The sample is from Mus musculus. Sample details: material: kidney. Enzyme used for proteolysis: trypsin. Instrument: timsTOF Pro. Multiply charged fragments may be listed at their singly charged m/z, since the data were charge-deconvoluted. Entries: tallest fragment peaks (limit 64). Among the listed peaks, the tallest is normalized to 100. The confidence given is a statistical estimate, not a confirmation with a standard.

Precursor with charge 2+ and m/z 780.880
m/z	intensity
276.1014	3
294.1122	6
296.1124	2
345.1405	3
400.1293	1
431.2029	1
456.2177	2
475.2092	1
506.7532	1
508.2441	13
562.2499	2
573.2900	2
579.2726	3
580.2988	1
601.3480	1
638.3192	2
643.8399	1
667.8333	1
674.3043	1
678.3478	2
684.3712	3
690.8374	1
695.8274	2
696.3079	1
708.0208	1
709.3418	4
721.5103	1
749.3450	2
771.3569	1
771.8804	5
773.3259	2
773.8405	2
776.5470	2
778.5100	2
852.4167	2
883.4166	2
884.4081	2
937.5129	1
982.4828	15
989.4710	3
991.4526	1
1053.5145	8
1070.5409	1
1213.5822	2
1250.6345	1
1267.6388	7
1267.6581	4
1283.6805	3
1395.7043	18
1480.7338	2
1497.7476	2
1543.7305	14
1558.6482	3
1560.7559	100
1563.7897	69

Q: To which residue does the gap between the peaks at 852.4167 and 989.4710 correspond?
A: The gap equals 137.0543 and corresponds to histidine (H), which has a residue mass of 137.0589.

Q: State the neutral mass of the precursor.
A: 1559.745 Da, obtained as 2 × (m/z − 1.00728).

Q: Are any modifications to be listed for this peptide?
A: Yes, it carries carbamidomethylation on C3, hydroxyisobutyrylation on K12 and oxidation on M14.

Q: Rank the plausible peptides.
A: GLC(cam)GAIHSSVAK(hib)QM(ox)
Estimated probability: 0.90

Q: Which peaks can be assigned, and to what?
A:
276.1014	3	y2-H2O+
294.1122	6	y2+
296.1124	2	?
345.1405	3	?
400.1293	1	?
431.2029	1	?
456.2177	2	?
475.2092	1	?
506.7532	1	?
508.2441	13	y3+
562.2499	2	y4-NH3+
573.2900	2	?
579.2726	3	?
580.2988	1	?
601.3480	1	?
638.3192	2	?
643.8399	1	?
667.8333	1	?
674.3043	1	?
678.3478	2	y5+
684.3712	3	?
690.8374	1	?
695.8274	2	y12++
696.3079	1	?
708.0208	1	?
709.3418	4	b7+
721.5103	1	?
749.3450	2	?
771.3569	1	?
771.8804	5	p-H2O++
773.3259	2	?
773.8405	2	?
776.5470	2	?
778.5100	2	?
852.4167	2	y7+
883.4166	2	b9+
884.4081	2	?
937.5129	1	?
982.4828	15	b10+
989.4710	3	y8+
991.4526	1	?
1053.5145	8	b11+
1070.5409	1	?
1213.5822	2	y11-NH3+
1250.6345	1	b12-NH3+
1267.6388	7	b12+
1267.6581	4	?
1283.6805	3	?
1395.7043	18	b13+
1480.7338	2	?
1497.7476	2	?
1543.7305	14	?
1558.6482	3	?
1560.7559	100	p+
1563.7897	69	?

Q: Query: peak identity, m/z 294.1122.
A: The m/z 294.1122 peak is y2+, meaning the last 2 residues (QM), charge 1+.